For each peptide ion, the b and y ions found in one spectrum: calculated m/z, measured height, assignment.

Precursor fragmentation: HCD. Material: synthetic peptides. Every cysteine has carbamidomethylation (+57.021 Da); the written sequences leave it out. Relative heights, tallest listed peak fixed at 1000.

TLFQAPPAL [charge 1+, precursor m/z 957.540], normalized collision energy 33
(397.2445, 1000) y4
(300.1918, 210) y3
(215.1390, 50) b2
(468.2816, 30) y5
(561.3031, 30) b5
(362.2074, 20) b3
(203.1390, 10) y2
(490.2660, 10) b4

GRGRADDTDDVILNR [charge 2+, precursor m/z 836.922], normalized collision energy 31
(729.4254, 1000) y6
(614.3984, 900) y5
(613.3165, 710) b6
(1060.5270, 640) y9
(945.5000, 550) y8
(944.4180, 480) b9
(728.3434, 450) b7
(175.1190, 370) y1
(749.8658, 220) b14++
(515.3300, 200) y4
(1059.4449, 190) b10
(530.2261, 140) b10++
(1498.7245, 90) b14
(289.1619, 80) y2
(427.2524, 80) b4
(829.3911, 80) b8
(402.2459, 70) y3
(498.2896, 70) b5
(636.3024, 70) b12++
(472.7127, 60) b9++
(1158.5134, 60) b11
(1175.5538, 60) y10
(1246.5909, 60) y11
(692.8444, 50) b13++
(214.1299, 30) b2

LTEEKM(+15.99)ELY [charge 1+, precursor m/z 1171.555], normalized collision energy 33
(877.3972, 1000) b7
(601.3192, 788) b5
(473.2242, 727) b4
(748.3546, 677) b6
(990.4812, 586) b8
(699.3382, 515) y5
(215.1390, 283) b2
(344.1816, 192) b3
(828.3808, 182) y6

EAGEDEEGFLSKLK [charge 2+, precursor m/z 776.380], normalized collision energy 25
(676.3406, 1000) y12++
(792.4978, 740) y7
(1165.6100, 530) y10
(921.5404, 450) y8
(475.3239, 440) y4
(711.8592, 430) y13++
(1050.5830, 380) y9
(147.1128, 280) y1
(588.4079, 280) y5
(260.1969, 260) y2
(1351.6740, 230) y12
(583.3086, 170) y10++
(388.2918, 160) y3
(201.0870, 150) b2
(502.1780, 140) b5
(387.1510, 130) b4
(647.8299, 120) y11++
(735.4763, 120) y6
(1405.6482, 120) b13
(525.7951, 110) y9++
(760.2632, 100) b7
(631.2206, 90) b6
(258.1085, 80) b3
(964.3530, 80) b9
(1294.6525, 60) y11
(1077.4371, 50) b10
(1292.5641, 40) b12
(817.2846, 30) b8
(1164.4691, 30) b11

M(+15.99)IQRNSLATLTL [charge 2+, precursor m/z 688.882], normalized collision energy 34
(233.1496, 1000) y2
(930.4825, 500) b8
(1031.5303, 480) b9
(859.4454, 310) b7
(373.6843, 290) b6++
(746.3614, 270) b6
(1116.6372, 240) y10
(1144.6143, 230) b10
(465.7449, 210) b8++
(516.2687, 210) b9++
(430.2263, 190) b7++
(132.1019, 180) y1
(261.1267, 110) b2
(545.2864, 60) b4
(623.3347, 60) b11++
(659.3293, 40) b5
(346.2336, 30) y3
(518.3184, 30) y5
(389.1853, 20) b3